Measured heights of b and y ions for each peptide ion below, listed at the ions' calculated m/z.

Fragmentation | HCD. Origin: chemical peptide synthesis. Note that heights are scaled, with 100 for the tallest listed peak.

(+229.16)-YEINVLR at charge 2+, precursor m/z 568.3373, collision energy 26
175.119:100 y(1)
288.203:5 y(2)
387.271:3 y(3)
393.234:14 b(1)
501.314:4 y(4)
522.276:34 b(2)
614.398:30 y(5)
635.360:15 b(3)
743.441:24 y(6)
749.403:62 b(4)
848.472:76 b(5)
961.556:66 b(6)

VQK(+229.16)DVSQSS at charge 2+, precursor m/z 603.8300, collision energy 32
106.050:7 y(1)
193.082:21 y(2)
228.134:22 b(2)
321.140:15 y(3)
350.713:29 b(4)++
400.247:14 b(5)++
408.173:12 y(4)
443.763:12 b(6)++
507.793:8 b(7)++
551.309:16 b(8)++
585.392:21 b(3)
700.419:99 b(4)
799.488:100 b(5)
886.520:62 b(6)
979.526:33 y(7)
1014.578:21 b(7)

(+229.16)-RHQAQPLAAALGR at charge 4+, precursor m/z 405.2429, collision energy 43
175.119:17 y(1)
217.801:2 b(3)+++
232.140:15 y(2)
241.480:3 b(4)+++
262.169:9 b(2)++
284.166:3 b(5)+++
326.198:20 b(3)++
345.224:16 y(3)
361.717:32 b(4)++
386.271:5 b(1)
416.262:18 y(4)
425.249:4 b(10)+++
425.746:100 b(5)++
474.272:15 b(6)++
487.299:15 y(5)
523.330:2 b(2)
530.814:7 b(7)++
558.336:17 y(6)
566.333:3 b(8)++
651.389:1 b(3)
722.426:5 b(4)
850.484:3 b(5)

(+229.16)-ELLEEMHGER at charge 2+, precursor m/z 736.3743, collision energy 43
175.119:93 y(1)
304.162:10 y(2)
359.213:92 b(1)
361.183:22 y(3)
472.297:69 b(2)
498.242:12 y(4)
585.381:50 b(3)
629.282:41 y(5)
714.424:68 b(4)
758.325:26 y(6)
843.466:100 b(5)
887.368:14 y(7)
974.507:30 b(6)
1000.452:12 y(8)
1113.536:18 y(9)
1297.630:8 b(9)

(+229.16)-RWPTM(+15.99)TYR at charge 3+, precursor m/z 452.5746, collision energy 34
175.119:100 y(1)
193.639:60 b(1)++
220.119:3 y(3)++
286.679:36 b(2)++
293.636:2 y(4)++
335.205:5 b(3)++
338.182:62 y(2)
385.729:23 b(4)++
386.271:42 b(1)
392.687:15 y(6)++
439.230:71 y(3)
459.247:14 b(5)++
509.771:38 b(6)++
586.265:25 y(4)
591.302:21 b(7)++
687.313:15 y(5)
784.366:11 y(6)

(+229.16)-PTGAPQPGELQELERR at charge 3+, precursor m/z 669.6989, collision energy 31
166.114:63 y(2)++
175.119:32 y(1)
287.177:17 y(4)++
331.220:25 y(2)
351.698:3 y(5)++
415.728:5 y(6)++
428.271:8 b(2)
460.263:3 y(3)
472.270:35 y(7)++
485.292:12 b(3)
556.329:100 b(4)
573.347:5 y(4)
613.828:32 y(10)++
653.382:11 b(5)
702.389:6 y(5)
726.384:28 y(12)++
761.902:9 y(13)++
781.441:83 b(6)
790.413:23 y(14)++
830.448:8 y(6)
840.937:12 y(15)++
916.989:51 b(15)++
935.515:3 b(8)
943.532:6 y(7)
1064.557:23 b(9)
1072.575:3 y(8)
1129.596:3 y(9)
1177.641:6 b(10)
1226.649:14 y(10)
1434.743:9 b(12)
1676.869:15 b(14)

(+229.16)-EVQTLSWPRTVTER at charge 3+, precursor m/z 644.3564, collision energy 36
175.119:100 y(1)
203.108:1 y(3)++
304.162:4 y(2)
359.213:25 b(1)
405.209:5 y(3)
429.743:13 y(7)++
458.281:20 b(2)
504.278:6 y(4)
522.783:11 y(8)++
566.299:4 y(9)++
586.340:29 b(3)
605.325:15 y(5)
622.841:4 y(10)++
663.872:8 b(9)++
673.365:6 y(11)++
687.387:43 b(4)
714.396:5 b(10)++
737.394:14 y(12)++
763.930:7 b(11)++
786.928:36 y(13)++
800.472:35 b(5)
814.454:13 b(12)++
858.479:6 y(7)
878.975:64 b(13)++
1073.583:6 b(7)

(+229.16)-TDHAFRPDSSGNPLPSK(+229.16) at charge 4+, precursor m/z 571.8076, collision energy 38
280.684:6 y(3)++
292.156:7 b(3)++
327.674:3 b(4)++
331.218:3 b(1)
376.276:31 y(1)
446.245:29 b(2)
463.308:24 y(2)
479.259:7 b(6)++
505.578:2 b(12)+++
527.785:1 b(7)++
544.297:1 y(13)+++
560.361:100 y(3)
583.304:5 b(3)
585.299:23 b(8)++
628.815:3 b(9)++
654.341:5 b(4)
664.356:1 y(11)++
672.331:4 b(10)++
700.841:27 b(11)++
757.863:81 b(12)++
801.409:4 b(5)
806.389:2 b(13)++
957.510:1 b(6)

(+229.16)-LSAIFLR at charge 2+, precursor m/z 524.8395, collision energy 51
175.119:77 y(1)
288.203:7 y(2)
343.254:28 b(1)
430.286:70 b(2)
435.271:6 y(3)
501.323:100 b(3)
548.355:3 y(4)
614.407:26 b(4)
619.393:3 y(5)
706.425:5 y(6)
761.476:2 b(5)

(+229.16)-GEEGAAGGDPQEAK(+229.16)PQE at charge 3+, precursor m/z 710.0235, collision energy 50
148.060:7 y(1)
276.119:19 y(2)
287.192:23 b(1)
373.172:43 y(3)
416.234:47 b(2)
545.277:51 b(3)
602.298:100 b(4)
673.335:85 b(5)
730.430:14 y(4)
744.373:27 b(6)
801.394:14 b(7)
858.415:11 b(8)
973.442:41 b(9)